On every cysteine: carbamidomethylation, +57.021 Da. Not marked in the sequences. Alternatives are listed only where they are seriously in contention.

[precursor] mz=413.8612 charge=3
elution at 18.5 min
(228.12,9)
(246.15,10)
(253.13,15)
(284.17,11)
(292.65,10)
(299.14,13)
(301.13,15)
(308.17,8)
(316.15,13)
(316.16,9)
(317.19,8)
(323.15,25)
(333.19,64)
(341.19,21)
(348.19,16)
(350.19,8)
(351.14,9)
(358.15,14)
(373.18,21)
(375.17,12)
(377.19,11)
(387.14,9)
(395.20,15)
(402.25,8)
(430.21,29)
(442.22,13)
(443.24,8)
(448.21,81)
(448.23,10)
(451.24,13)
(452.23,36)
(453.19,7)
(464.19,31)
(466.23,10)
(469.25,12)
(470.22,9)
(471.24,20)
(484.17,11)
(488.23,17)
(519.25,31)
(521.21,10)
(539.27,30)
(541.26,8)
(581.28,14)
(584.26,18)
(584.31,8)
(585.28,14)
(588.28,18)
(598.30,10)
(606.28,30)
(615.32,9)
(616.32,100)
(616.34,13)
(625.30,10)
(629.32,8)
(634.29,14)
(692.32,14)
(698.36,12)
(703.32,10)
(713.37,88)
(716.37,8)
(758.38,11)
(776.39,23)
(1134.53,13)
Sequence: YYHGLSADSAR, probability 0.99
Molecular formula: C54H78N16O18
Matched intensity: 35%
Bond coverage: 6 of 10
Protein's organism: Caulobacter vibrioides
Stretches of unproven order: Y1-H3, S9-R11
Peaks accounted for:
ion	m/z
y3+	333.19
y4+	448.21
y5+	519.25
y6+	606.28
y8+	776.39
b3+	464.19
b4+	521.21
b5+	634.29
y3-NH3+	316.16
y4-H2O+	430.21
y6-H2O+	588.28
y8-H2O+	758.38
b6-H2O+	703.32
a2+	299.14
HGL internal	308.17
YHG internal	358.15
HGLS internal	395.20
Probably mixed in: LPFQGHK, 2+, precursor 413.73. Ions: y3+ 341.19, y4+ 469.25, y5+ 616.32, y6+ 713.37

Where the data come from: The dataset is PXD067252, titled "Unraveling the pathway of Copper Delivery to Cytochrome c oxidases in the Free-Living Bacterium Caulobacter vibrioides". Taxon: Caulobacter vibrioides NA1000. Sample conditions: strain: NA1000; material: whole cells. Digest: trypsin. Instrument: timsTOF Pro.